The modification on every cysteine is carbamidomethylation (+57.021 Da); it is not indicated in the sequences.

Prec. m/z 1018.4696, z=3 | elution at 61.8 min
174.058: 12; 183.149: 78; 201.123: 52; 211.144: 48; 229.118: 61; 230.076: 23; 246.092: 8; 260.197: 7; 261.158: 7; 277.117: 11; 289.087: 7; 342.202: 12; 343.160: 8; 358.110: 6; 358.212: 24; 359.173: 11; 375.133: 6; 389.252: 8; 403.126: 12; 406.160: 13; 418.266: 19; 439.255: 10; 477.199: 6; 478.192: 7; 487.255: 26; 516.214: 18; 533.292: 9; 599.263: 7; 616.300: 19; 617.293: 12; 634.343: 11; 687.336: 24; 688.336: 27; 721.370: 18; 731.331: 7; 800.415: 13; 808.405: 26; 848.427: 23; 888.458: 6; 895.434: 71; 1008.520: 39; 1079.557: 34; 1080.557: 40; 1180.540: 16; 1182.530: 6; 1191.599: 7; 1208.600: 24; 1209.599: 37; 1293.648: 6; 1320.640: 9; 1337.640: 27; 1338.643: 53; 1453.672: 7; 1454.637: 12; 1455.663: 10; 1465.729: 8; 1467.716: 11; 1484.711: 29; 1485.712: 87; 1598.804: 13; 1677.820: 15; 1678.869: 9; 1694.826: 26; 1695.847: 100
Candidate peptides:
1. [Acetyl]-MDNLQVSDIETALQCISSTASQDDKNK, 90%
Chemical formula: C123H205N35O51S2 | Monoisotopic mass: 3052.3965 Da | Precursor mass error: -3.1 ppm | Matched intensity: 11% | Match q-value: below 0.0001 | Taxon: Saccharomyces cerevisiae | Residues whose order the peaks leave open: Q5-A12, L13-Q14, S17-D24, N26-K27
Interpreted peaks:
- 174.058: b1
- 261.158: y2
- 289.087: b2
- 375.133: a3
- 389.252: y3
- 403.126: b3
- 487.255: y4-NH3
- 516.214: b4
- 1180.540: y11
- 1293.648: y12
- 1453.672: y13
- 1455.663: b13-NH3
- 1694.826: y15

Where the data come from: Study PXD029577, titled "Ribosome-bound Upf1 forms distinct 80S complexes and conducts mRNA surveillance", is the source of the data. Derived from Saccharomyces cerevisiae. The proteins underwent trypsin digestion.